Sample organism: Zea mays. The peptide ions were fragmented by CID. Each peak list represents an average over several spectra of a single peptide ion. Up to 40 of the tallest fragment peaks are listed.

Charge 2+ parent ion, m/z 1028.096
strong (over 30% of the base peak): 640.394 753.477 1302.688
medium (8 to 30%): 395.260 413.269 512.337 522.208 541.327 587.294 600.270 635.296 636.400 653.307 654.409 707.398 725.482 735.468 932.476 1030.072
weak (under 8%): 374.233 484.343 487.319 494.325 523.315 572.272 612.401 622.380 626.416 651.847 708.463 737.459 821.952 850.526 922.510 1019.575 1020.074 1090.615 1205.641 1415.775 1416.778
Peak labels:
mz,ion
374.233,y(3) +QVK
487.319,y(4) +L
707.398,y(6) +GY
1090.615,y(11)
1205.641,y(12) +N[+0.9840]
1302.688,y(13) +P
651.847,y(13)++
1415.775,y(14) +L
821.952,y(16)++ +VQ
413.269,b(4)
512.337,b(5) +V
640.394,b(6) +Q
753.477,b(7) +L
850.526,b(8) +P
395.260,b(4)-H2O
494.325,b(5)-H2O
622.380,b(6)-H2O
735.468,b(7)-H2O
484.343,a(5)
612.401,a(6)
725.482,a(7)
1019.575,prec-NH3++
1020.074,prec-NH3++ isotope
1416.778,y(14) isotope
Call: LVSLVQLPN[+0.9840]GGGLVGYLQVK
Reliability: 90%
Mods: deamidation on N9
Formula: C95H159N23O27
Monoisotopic mass: 2054.1776 Da
Matched intensity: 71%
Order not shown by the fragments: L1-L4, G10-V14, G15-Y16, Q18-K20